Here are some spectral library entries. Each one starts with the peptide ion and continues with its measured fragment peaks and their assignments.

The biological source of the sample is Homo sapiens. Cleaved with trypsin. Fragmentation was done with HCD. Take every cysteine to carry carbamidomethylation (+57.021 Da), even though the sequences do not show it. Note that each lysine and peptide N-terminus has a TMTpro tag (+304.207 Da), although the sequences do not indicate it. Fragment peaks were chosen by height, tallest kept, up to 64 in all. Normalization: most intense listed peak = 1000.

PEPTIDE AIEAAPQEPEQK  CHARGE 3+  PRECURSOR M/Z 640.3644
> 115.0865 229;
> 166.0529 30;
> 169.0969 27 internal AP;
> 181.0968 31;
> 198.1234 99 internal PQ-CO;
> 199.1074 166 internal EP-CO;
> 209.0918 68 internal EP-H2O;
> 226.1182 585 internal PQ;
> 227.1022 166 internal EP;
> 230.1714 72;
> 233.1817 30;
> 240.0975 55 internal QE-H2O;
> 241.0817 35;
> 258.1081 95 internal QE;
> 281.1889 24;
> 281.6793 36 y2-NH3++;
> 305.2154 96 cleaved tag;
> 309.6930 25;
> 310.1396 26;
> 327.1657 54;
> 337.1964 44;
> 338.1340 77;
> 345.2121 39;
> 348.2577 54 a1;
> 355.1607 419 internal PQE;
> 376.2529 246 b1;
> 388.2894 55;
> 394.2364 26 y4-H2O++;
> 394.7288 26 y4-NH3++;
> 403.2414 192 y4++;
> 442.2748 83;
> 451.3212 382 y1;
> 461.3420 33 a2;
> 489.3367 209 b2;
> 555.3587 76;
> 561.3688 36 y2-H2O;
> 562.3529 135 y2-NH3;
> 562.7985 25;
> 575.3475 46;
> 579.3795 293 y2;
> 580.3172 26 y7++;
> 590.3857 51 a3;
> 618.3787 562 b3;
> 661.4208 72 a4;
> 668.4431 38;
> 673.3854 36;
> 688.4141 34;
> 689.4155 868 b4;
> 708.4218 184 y3;
> 732.4578 116 a5;
> 742.4415 29 b5-H2O;
> 759.4479 32;
> 760.4526 1000 b5;
> 769.4534 25;
> 788.4500 30 y4-NH3;
> 804.4720 22;
> 805.4741 698 y4;
> 916.5047 57 y5-H2O;
> 934.5162 62 y5;
> 985.5682 38 b7;
> 1045.5558 24 y6-NH3;
> 1114.6035 41 b8;
> 1124.7180 27;
> 1125.7146 38
Reliability: 99%

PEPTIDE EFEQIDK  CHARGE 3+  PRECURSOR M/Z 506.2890
> 110.0712 20;
> 120.0806 491 F immonium;
> 136.0756 43;
> 147.0763 17;
> 194.6480 23;
> 196.1442 28;
> 197.1282 141;
> 201.1228 25 internal ID-CO;
> 214.1546 32;
> 223.0705 18;
> 225.1228 22;
> 229.1182 15 internal ID;
> 230.1704 78;
> 232.1771 24;
> 233.1800 47;
> 240.0976 77 internal EQ-H2O;
> 241.0816 18;
> 249.1224 20 internal FE-CO;
> 258.1082 17 internal EQ;
> 268.1640 17;
> 277.1181 62 internal FE;
> 283.6778 15 y2++;
> 305.2145 159 cleaved tag;
> 308.1602 74;
> 355.6876 14;
> 388.2884 59;
> 395.2431 30 y4-H2O++;
> 405.1753 16 internal FEQ;
> 406.2629 112 a1;
> 419.2581 19;
> 433.2570 17;
> 434.2572 819 b1;
> 450.3190 15;
> 451.3201 502 y1;
> 461.3048 21;
> 463.2859 84;
> 478.2945 20;
> 508.3428 71;
> 535.3195 25;
> 548.3358 31 y2-H2O;
> 553.3301 175 a2;
> 562.3140 28;
> 563.3145 73 b2-H2O;
> 565.3429 25;
> 566.3463 1000 y2;
> 576.3302 18;
> 580.3230 20;
> 581.3251 774 b2;
> 609.3921 74;
> 610.3511 78;
> 627.3821 12;
> 679.4303 215 y3;
> 682.3724 163 a3;
> 692.3599 13 b3-H2O;
> 709.3785 21;
> 710.3668 647 b3;
> 727.3938 110;
> 738.4125 45;
> 790.4627 56 y4-NH3;
> 792.4139 17;
> 809.4483 48;
> 810.4314 114 a4;
> 820.4169 16 b4-H2O;
> 838.4257 381 b4
Reliability: 98%

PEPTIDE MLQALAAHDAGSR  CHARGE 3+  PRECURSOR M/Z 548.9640
> 110.0713 1000 H immonium;
> 112.0871 44 R-NH3 immonium;
> 115.0867 41;
> 120.0808 73;
> 136.0754 107;
> 157.1333 40 internal AL-CO;
> 158.0925 64 y1-NH3;
> 175.1186 213 y1;
> 181.1082 56 internal AH-CO;
> 185.1284 57 internal AL;
> 207.6435 46;
> 209.1032 80 internal AH;
> 221.6409 70;
> 227.7466 44;
> 230.1709 73;
> 242.1498 47 internal LQ;
> 250.1516 51;
> 253.0925 87 internal HD;
> 275.1731 49;
> 280.1400 46 internal AAH;
> 283.6870 49;
> 285.6886 48;
> 305.2151 211 cleaved tag;
> 319.1722 59 y3;
> 321.6510 285 y6++;
> 323.2249 44;
> 324.1307 69 internal AHD;
> 339.2034 178;
> 357.1686 73 y7++;
> 374.7215 133;
> 389.2916 45;
> 390.2092 602 y4;
> 390.3034 112;
> 392.6872 63 y8++;
> 395.1664 51 internal AAHD;
> 408.2606 128 a1;
> 418.2994 502;
> 420.2419 44;
> 436.2560 771 b1;
> 451.3207 127;
> 488.2083 41 y5-NH3;
> 499.2958 57;
> 505.2355 396 y5;
> 521.3476 162 a2;
> 566.3666 117;
> 569.3271 47;
> 598.3633 42;
> 642.2928 308 y6;
> 649.4044 68 a3;
> 667.3948 41;
> 677.3976 574 b3;
> 682.4075 51;
> 713.3298 358 y7;
> 720.4431 44 a4;
> 748.4344 771 b4;
> 767.3430 45 y8-NH3;
> 784.3674 598 y8;
> 861.5202 140 b5;
> 897.4481 182 y9;
> 932.5563 81 b6;
> 968.4879 163 y10;
> 1003.5933 47 b7;
> 1096.5485 55 y11;
> 1209.6324 46 y12
Reliability: 99%

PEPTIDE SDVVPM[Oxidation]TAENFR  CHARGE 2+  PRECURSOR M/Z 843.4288
> 158.0923 27 y1-NH3;
> 175.1187 133 y1;
> 230.1706 80;
> 233.1803 31;
> 245.0947 28;
> 305.1602 44 y2-NH3;
> 305.2150 74 cleaved tag;
> 322.1866 30 y2;
> 364.2523 24 a1;
> 390.3039 27;
> 392.2477 61 b1;
> 418.2992 48;
> 419.2027 55 y3-NH3;
> 436.2295 152 y3;
> 451.3195 60;
> 479.2808 35 a2;
> 482.2238 36 y8-H2O++;
> 507.2735 338 b2;
> 578.3469 130 a3;
> 596.2646 31;
> 606.3417 302 b3;
> 636.3081 181 y5;
> 677.4152 191 a4;
> 705.4099 501 b4;
> 720.3277 53 y6-NH3;
> 737.3555 80 y6;
> 743.3317 26;
> 745.3242 128;
> 789.4130 43;
> 802.4182 28;
> 811.4271 1000 precursor-CH4SO++;
> 820.3560 28;
> 835.9127 42;
> 848.3861 40;
> 857.4116 27;
> 889.4131 85;
> 900.4193 98;
> 917.4446 375 y8-CH4SO;
> 981.4448 47 y8;
> 1016.5122 110 y9-CH4SO;
> 1115.5807 285 y10-CH4SO;
> 1122.6084 31;
> 1179.5771 35 y10;
> 1230.6041 65 y11-CH4SO;
> 1317.6423 55;
> 1389.6700 24;
> 1392.6796 61;
> 1442.6909 24;
> 1443.6860 82;
> 1446.6947 42;
> 1447.7009 63;
> 1449.7061 80;
> 1459.7103 113;
> 1460.7111 323;
> 1461.7102 420;
> 1464.7200 295;
> 1465.7227 369;
> 1466.7264 402;
> 1492.7051 28;
> 1494.7155 25 b11-NH3;
> 1524.7010 24;
> 1525.6646 30;
> 1528.6910 32;
> 1529.6875 36
Reliability: 99%

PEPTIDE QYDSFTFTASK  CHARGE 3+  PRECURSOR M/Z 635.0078
> 120.0805 1000 F immonium;
> 136.0755 70 Y immonium;
> 145.0969 58 internal TA-CO;
> 173.0919 35 internal TA;
> 176.1069 29;
> 186.0909 24;
> 203.0660 11 internal DS;
> 203.1176 20;
> 207.1125 34;
> 221.1282 120 internal FT-CO;
> 230.1710 27;
> 231.1126 107 internal FT-H2O;
> 232.1779 11;
> 233.1807 33;
> 249.1231 70 internal FT;
> 279.0975 26 internal YD;
> 305.2145 39 cleaved tag;
> 318.1447 44;
> 332.1602 57;
> 348.1190 18 internal YDS-H2O;
> 356.1855 14;
> 366.1293 11 internal YDS;
> 388.2898 16;
> 390.6972 15;
> 399.7022 30;
> 405.2784 14 a1;
> 433.2742 211 b1;
> 450.2328 21;
> 451.3211 175 y1;
> 505.7488 17;
> 514.7550 22;
> 515.2557 30;
> 520.3438 17 y2-H2O;
> 523.7593 30;
> 524.2609 36;
> 537.3504 12;
> 538.3528 411 y2;
> 568.3405 13 a2;
> 574.2888 12;
> 574.7932 30;
> 579.3116 14 b2-NH3;
> 591.3787 20 y3-H2O;
> 596.3369 81 b2;
> 609.3898 208 y3;
> 630.3084 13;
> 692.4261 19 y4-H2O;
> 710.4370 139 y4;
> 711.3646 265 b3;
> 770.4006 32 a4;
> 780.3850 138 b4-H2O;
> 798.3956 277 b4;
> 839.4952 15 y5-H2O;
> 857.5051 31 y5;
> 917.4702 57 a5;
> 927.4534 35 b5-H2O;
> 945.4637 116 b5;
> 946.4675 121 b5 M+1;
> 1002.4885 22;
> 1018.5161 13 a6;
> 1019.5172 15 a6 M+1;
> 1028.5018 103 b6-H2O;
> 1029.5033 122 b6-H2O M+1;
> 1046.5116 58 b6;
> 1047.5137 75 b6 M+1
Reliability: 99%